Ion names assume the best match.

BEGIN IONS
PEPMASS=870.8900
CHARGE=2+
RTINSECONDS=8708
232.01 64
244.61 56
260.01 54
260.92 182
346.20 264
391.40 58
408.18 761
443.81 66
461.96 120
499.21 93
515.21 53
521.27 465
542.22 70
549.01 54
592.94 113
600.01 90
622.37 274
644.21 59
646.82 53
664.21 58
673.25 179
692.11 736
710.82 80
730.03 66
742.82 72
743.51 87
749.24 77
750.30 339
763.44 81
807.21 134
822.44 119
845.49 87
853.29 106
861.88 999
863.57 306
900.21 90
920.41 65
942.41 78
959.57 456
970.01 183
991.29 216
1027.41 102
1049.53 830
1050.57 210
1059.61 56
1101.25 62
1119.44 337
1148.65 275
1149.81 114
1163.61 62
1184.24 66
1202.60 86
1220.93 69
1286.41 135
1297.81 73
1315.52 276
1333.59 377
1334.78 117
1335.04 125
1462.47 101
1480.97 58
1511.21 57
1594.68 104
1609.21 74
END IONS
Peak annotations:
y2	260.92
y3	408.18
y4	521.27
y5	622.37
y6	750.30
y7	863.57
y9	1049.53
y10	1148.65
b2	232.01
b4	461.96
b5	592.94
b6	692.11
b7	749.24
b9	991.29
b10	1119.44
b12	1333.59
b14	1594.68
y7-H2O	845.49
b10-H2O	1101.25
b11-H2O	1202.60
b12-H2O	1315.52
b13-H2O	1462.47
a6	664.21
p-H2O^2	861.88
y9 iso1	1050.57
y10 iso1	1149.81
b12 iso1	1334.78
Call: AC(+57.02)DDMVGELQTIFNK, probability 0.99
Modifications: carbamidomethylation on C2 | Molecular formula: C73H117N19O26S2 | Explained intensity: 68% | Backbone bonds with an ion: 12 of 14 | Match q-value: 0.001 | From protein: ATP synthase gamma chain (atpG, K0NG51) | Species: Desulfobacula toluolica | Precursor neutral mass: 1739.765 Da

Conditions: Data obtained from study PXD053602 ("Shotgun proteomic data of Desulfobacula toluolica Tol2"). The sample comes from Desulfobacula toluolica Tol2. Cell pellets lysed in urea/thiourea buffer, reduced, alkylated, trypsin digested in solution; 1 µg peptides separated by nanoLC (25 cm C18, 240-min gradient) and analysed on an amaZon speed ETD ion trap, positive mode, top-20 MS/MS. Experimental condition: strain: Tol2; material: cells. Digested with trypsin. Spectrometer: Bruker Daltonics amaZon series. MS2 resolution: low (0.5 m/z tolerance).